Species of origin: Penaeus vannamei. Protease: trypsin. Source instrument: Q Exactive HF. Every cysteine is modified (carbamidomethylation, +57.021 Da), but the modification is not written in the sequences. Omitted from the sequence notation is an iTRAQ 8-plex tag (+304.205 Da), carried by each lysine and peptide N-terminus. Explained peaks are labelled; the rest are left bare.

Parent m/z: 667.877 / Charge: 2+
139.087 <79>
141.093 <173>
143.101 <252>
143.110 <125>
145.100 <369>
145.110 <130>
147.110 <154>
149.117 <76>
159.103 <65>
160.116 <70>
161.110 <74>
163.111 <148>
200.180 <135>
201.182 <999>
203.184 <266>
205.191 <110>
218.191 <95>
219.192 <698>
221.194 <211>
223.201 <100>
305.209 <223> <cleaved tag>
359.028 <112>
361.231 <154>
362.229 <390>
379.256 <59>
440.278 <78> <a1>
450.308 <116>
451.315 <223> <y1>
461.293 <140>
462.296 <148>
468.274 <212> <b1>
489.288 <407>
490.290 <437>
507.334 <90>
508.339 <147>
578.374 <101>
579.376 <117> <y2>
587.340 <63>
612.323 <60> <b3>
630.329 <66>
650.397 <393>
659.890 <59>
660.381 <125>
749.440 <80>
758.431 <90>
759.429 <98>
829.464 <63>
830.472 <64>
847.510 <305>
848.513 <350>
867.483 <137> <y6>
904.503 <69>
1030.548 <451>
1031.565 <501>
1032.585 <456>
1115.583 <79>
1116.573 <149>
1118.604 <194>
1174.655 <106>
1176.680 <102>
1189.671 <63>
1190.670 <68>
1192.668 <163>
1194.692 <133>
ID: YGSGSQK - high
Calculated mass: 1333.7451 Da; Intensity explained: 9%; Backbone bonds with an ion: 4 of 6; Order not fixed by the main ion series: G2-S3, G4-S5